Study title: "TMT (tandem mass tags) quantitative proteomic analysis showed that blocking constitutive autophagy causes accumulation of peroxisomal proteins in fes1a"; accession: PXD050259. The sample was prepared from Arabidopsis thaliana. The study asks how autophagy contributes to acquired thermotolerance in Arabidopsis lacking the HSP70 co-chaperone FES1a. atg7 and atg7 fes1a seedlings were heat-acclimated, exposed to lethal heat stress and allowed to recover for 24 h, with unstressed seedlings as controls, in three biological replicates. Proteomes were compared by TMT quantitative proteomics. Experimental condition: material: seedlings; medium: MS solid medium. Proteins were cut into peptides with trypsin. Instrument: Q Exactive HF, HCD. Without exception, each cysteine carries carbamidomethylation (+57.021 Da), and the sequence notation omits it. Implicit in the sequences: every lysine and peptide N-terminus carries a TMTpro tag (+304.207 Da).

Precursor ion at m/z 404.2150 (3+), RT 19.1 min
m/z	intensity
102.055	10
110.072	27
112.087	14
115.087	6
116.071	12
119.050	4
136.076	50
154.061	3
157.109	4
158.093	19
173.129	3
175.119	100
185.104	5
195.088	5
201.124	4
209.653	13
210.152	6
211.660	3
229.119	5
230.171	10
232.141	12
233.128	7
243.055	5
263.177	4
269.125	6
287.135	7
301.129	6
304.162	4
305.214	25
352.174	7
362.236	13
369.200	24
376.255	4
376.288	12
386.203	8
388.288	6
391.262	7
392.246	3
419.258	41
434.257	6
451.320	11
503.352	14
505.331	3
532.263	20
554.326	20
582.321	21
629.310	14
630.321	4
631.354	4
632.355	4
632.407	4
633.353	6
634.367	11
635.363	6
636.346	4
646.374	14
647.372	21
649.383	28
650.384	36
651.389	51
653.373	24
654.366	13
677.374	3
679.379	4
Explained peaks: y1 (175.119), y2 (232.141), y3 (369.200), y3(2+) (185.104), y4 (532.263), y5 (629.310), b1 (362.236), b2 (419.258), b3 (582.321), b4 (679.379), y1-H2O (157.109), y1-NH3 (158.093), y3-NH3 (352.174), a2 (391.262), a3 (554.326), int. HG (195.088), int. YH (301.129), H immonium (110.072), R-NH3 immonium (112.087), Y immonium (136.076), tag ion (305.214)
Plausible peptides:
1. GGYPYHGR [99%]
Modified residues: only the fixed ones
Calculated mass: 1209.6215 Da
Precursor mass error: +1.3 ppm
Matched intensity: 52%
Observed mass: 1209.623 Da